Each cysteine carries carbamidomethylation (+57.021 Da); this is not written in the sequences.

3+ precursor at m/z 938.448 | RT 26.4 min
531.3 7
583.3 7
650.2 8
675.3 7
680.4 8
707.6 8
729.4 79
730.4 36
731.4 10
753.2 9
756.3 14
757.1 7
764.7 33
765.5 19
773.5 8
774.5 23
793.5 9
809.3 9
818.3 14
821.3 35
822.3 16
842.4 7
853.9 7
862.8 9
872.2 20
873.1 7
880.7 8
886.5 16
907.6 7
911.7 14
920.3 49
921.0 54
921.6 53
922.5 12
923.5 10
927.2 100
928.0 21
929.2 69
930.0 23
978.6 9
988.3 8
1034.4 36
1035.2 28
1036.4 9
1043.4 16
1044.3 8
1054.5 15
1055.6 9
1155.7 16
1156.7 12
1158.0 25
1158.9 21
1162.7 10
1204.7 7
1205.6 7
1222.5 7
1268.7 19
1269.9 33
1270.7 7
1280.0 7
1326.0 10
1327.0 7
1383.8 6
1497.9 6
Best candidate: QQNKPNENPEHNDLTDPIPNEELK (0.90)
PTMs: none; Elemental formula: C118H185N35O45; Monoisotopic mass: 2812.3264 Da; Bond coverage: 11 of 23; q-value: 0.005; Protein match: Uncharacterized protein YczO (yczO, C0H3V3); Location: 6-29; Residues the ladder does not order: Q1-N3, P5-E7, N8-E10, D16-P17, P19-K24
Peak assignments:
531.3 7 ?
583.3 7 ?
650.2 8 ?
675.3 7 ?
680.4 8 ?
707.6 8 ?
729.4 79 y_6
730.4 36 y_6 isotope
731.4 10 ?
753.2 9 ?
756.3 14 ?
757.1 7 ?
764.7 33 b_13-H2O++
765.5 19 ?
773.5 8 b_13++
774.5 23 ?
793.5 9 ?
809.3 9 ?
818.3 14 y_14++
821.3 35 ?
822.3 16 ?
842.4 7 y_7
853.9 7 ?
862.8 9 ?
872.2 20 ?
873.1 7 ?
880.7 8 b_15++
886.5 16 ?
907.6 7 ?
911.7 14 ?
920.3 49 ?
921.0 54 ?
921.6 53 ?
922.5 12 ?
923.5 10 ?
927.2 100 ?
928.0 21 ?
929.2 69 b_16-H2O++
930.0 23 ?
978.6 9 ?
988.3 8 y_17++
1034.4 36 ?
1035.2 28 ?
1036.4 9 ?
1043.4 16 b_18++
1044.3 8 ?
1054.5 15 y_9
1055.6 9 y_9 isotope
1155.7 16 y_10
1156.7 12 y_10 isotope
1158.0 25 y_20++
1158.9 21 ?
1162.7 10 ?
1204.7 7 ?
1205.6 7 ?
1222.5 7 y_21++
1268.7 19 y_11
1269.9 33 ?
1270.7 7 ?
1280.0 7 ?
1326.0 10 ?
1327.0 7 ?
1383.8 6 y_12
1497.9 6 y_13

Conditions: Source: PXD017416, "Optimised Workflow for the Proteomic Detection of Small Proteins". The analysed material came from Bacillus subtilis subsp. subtilis str. 168. Recorded for this sample: strain: 168 trp+; material: cells (intracellular proteins); extract: Lys-C digest; method: LTQ Orbitrap Elite, CID. Fragmentation used: CID. Fragment tolerance: 0.5 m/z.